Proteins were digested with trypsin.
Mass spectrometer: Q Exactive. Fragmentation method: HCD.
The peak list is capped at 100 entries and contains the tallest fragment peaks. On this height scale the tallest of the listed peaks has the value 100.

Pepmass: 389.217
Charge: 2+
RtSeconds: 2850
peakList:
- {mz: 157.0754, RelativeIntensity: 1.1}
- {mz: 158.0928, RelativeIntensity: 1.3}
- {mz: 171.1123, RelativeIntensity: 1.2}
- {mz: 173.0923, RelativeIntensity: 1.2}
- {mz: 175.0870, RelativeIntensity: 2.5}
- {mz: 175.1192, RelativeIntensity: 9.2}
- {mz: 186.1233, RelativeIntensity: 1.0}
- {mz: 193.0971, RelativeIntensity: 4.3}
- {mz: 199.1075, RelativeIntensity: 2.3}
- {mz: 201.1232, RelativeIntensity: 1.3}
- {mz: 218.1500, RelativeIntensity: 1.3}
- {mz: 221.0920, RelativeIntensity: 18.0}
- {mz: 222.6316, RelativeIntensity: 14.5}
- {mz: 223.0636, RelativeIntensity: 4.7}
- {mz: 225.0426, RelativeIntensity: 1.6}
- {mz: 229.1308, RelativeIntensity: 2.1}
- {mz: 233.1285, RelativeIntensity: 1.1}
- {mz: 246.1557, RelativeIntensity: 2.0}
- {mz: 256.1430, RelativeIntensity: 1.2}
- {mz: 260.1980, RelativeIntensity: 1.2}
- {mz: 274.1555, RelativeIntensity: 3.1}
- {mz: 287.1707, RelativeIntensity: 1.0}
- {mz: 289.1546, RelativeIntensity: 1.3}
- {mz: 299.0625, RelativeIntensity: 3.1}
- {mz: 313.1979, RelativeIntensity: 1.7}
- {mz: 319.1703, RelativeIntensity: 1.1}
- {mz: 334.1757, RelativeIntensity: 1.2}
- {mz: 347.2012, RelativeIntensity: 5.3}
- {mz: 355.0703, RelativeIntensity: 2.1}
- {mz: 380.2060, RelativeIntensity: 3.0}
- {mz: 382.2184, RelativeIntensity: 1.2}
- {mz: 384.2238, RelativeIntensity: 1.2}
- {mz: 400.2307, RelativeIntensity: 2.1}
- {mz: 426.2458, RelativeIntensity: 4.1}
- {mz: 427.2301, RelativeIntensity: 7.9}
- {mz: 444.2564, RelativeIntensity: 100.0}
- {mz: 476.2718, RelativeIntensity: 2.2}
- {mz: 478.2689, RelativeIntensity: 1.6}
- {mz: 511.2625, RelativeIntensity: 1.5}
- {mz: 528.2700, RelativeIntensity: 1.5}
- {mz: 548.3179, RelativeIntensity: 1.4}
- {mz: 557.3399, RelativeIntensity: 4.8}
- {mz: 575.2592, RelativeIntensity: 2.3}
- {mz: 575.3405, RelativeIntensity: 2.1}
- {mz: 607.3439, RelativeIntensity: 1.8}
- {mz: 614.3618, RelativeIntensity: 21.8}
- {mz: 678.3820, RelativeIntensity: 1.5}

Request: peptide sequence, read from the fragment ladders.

The precursor sits at m/z 389.217 with charge 2+, so the neutral mass is 776.419 Da.

We read the y series from the C-terminus, starting from water plus a proton (19.018):
y1 175.1192: +156.1014 = R
y2 246.1557: +71.0365 = A
y3 347.2012: +101.0455 = T
y4 444.2564: +97.0552 = P
y5 557.3399: +113.0835 = L/I
y6 614.3618: +57.0219 = G
From: last y ion; to: whole peptide (MH+); difference: 163.06 = Y

b series, read from the N-terminus, starting from a proton (1.007):
b2 221.0920: +220.0847 = a gap (could be G + Y, in either order)
b3 334.1757: +113.0837 = L/I

YGIPTAR, calculated mass 776.418 Da, is the peptide that was matched. Note that the steps do not separate L from I.

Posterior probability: 0.99
Fragment assignments: 158.0928 -> y1-NH3 | 171.1123 -> internal-GI | 173.0923 -> internal-TA | 175.1192 -> y1 | 193.0971 -> a2 | 199.1075 -> internal-PT | 221.0920 -> b2 | 222.6316 -> y4(2+) | 229.1308 -> y2-NH3 | 246.1557 -> y2 | 334.1757 -> b3 | 347.2012 -> y3 | 426.2458 -> y4-H2O | 427.2301 -> y4-NH3 | 444.2564 -> y4 | 557.3399 -> y5 | 614.3618 -> y6